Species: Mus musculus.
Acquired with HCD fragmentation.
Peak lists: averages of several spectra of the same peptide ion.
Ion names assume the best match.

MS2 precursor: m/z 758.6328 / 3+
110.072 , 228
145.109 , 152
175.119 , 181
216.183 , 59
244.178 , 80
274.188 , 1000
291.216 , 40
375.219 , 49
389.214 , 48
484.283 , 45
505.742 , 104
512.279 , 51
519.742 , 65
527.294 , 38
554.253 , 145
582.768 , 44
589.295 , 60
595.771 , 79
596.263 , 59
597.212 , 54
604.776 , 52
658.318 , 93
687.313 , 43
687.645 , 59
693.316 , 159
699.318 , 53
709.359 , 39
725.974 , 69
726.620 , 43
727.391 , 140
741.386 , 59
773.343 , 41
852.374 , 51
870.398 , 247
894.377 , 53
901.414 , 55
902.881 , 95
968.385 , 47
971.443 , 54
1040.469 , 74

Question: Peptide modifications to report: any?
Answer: Yep: an iTRAQ 4-plex tag on the N-terminus, carbamidomethylation on C6, phosphorylation on S8 and phosphorylation on S12.

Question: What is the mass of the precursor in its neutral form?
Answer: Evaluating 3 × (m/z − 1.00728) gives 2272.877 Da.

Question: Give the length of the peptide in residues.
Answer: The peptide has 17 residues.

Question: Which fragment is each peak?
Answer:
110.072  immonium H
145.109  intact tag
175.119  y1
216.183  a1
244.178  b1
274.188  y2
375.219  b2
389.214  y3
484.283  a3
512.279  b3
519.742  b7(2+)
554.253  b8-98(2+)
589.295  y5
604.776  b9-98(2+)
658.318  y6-98
725.974  p-98(3+)
741.386  b5
773.343  y7-98
870.398  y8-98
901.414  b6
971.443  y9-98

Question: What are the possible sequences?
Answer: [iTRAQ4plex]-VMHTQC[Carbamidomethyl]HS[Phospho]TPDS[Phospho]AEDVR (95%)